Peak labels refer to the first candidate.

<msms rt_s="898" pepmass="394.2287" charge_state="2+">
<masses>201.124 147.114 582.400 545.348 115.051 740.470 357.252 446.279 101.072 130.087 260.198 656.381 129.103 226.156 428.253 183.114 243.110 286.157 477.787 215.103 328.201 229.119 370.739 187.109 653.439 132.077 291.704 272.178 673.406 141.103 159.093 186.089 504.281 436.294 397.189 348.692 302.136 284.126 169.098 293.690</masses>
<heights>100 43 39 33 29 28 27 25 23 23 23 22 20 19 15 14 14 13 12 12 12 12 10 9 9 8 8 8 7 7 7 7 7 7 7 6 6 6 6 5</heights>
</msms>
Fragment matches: y1 (147.114) | y4 (545.348) | b2 (115.051) | y3 (446.279) | imm. Q (101.072) | y1-NH3 (130.087) | y2 (260.198) | y5-NH3 (656.381) | y1-H2O (129.103) | b3 (243.110) | y5 (673.406) | imm. W (159.093)
Top hit: GGQVWIK
Chance of being right: 99%
Other candidates: nothing close
Mods: none; Calculated mass: 786.4388 Da; Taxon: Acididesulfobacillus acetoxydans; Neutral mass: 786.443 Da; Order not shown by the fragments: none
Further peaks fit a co-eluting peptide: DLVDSAPKPIK/3 at m/z 394.90, with b2 (229.119) | y3 (357.252) | y5 (582.400) | y6 (653.439) | y7 (740.470)

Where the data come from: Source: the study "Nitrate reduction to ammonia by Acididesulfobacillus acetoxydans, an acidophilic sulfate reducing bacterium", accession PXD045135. Sample organism: Acididesulfobacillus acetoxydans. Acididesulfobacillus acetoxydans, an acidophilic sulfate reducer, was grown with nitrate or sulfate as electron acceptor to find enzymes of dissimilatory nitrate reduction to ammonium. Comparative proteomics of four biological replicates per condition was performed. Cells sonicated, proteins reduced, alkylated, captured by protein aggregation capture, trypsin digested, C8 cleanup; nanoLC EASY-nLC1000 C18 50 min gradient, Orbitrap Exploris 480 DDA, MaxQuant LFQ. Sample conditions: strain: DSM 29876; material: cells; medium: anoxic basal medium with glycerol and yeast extract; time: mid-exponential phase; treatment: sulfate as electron acceptor (20 mM sulfate). For digestion, trypsin was used. Peptides were fragmented with HCD and the spectra were recorded on Orbitrap Exploris 480.